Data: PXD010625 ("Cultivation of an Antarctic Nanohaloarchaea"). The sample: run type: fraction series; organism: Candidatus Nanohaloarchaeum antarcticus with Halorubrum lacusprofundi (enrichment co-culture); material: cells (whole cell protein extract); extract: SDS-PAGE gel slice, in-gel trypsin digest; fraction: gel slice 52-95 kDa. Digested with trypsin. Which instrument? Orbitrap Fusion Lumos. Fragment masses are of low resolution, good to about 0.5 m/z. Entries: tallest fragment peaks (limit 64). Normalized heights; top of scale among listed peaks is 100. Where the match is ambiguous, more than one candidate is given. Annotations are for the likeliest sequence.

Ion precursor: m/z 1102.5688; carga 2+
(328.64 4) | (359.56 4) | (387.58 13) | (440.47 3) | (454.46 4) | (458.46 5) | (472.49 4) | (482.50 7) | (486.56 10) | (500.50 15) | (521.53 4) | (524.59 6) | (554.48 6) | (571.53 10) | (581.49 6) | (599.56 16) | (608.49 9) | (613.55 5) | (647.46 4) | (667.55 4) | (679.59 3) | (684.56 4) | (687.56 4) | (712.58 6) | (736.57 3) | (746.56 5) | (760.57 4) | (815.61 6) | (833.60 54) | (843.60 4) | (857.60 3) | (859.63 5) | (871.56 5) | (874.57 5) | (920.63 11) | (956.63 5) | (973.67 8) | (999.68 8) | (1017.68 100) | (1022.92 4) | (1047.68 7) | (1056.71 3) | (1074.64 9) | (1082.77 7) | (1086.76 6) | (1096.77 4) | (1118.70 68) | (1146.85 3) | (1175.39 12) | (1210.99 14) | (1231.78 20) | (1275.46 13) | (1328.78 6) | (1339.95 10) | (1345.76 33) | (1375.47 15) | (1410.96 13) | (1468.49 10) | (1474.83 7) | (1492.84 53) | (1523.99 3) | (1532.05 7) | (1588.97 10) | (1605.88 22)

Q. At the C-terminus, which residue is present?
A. Lysine [K].

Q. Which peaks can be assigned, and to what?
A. 472.49 = a5 | 482.50 = b5-18 | 500.50 = b5 or y10-18^2 | 521.53 = y4 | 571.53 = a6 | 581.49 = b6-18 | 599.56 = b6 | 608.49 = y5 | 679.59 = y6 | 684.56 = a7 | 712.58 = b7 | 736.57 = y7 | 815.61 = y8-18 | 833.60 = y8 | 859.63 = b8 | 920.63 = y9 | 956.63 = b9-17 | 973.67 = b9 | 999.68 = y10-18 | 1017.68 = y10 | 1086.76 = b10 | 1118.70 = y11 | 1231.78 = y12 | 1328.78 = y13-17 | 1345.76 = y13 | 1474.83 = y14-18 | 1492.84 = y14 | 1588.97 = y15-17 | 1605.88 = y15

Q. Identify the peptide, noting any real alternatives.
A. IVGDDVIFNITPSPGASTC[+57.0215]LK
Assignment confidence: near certain, 99%
Alternatives: none found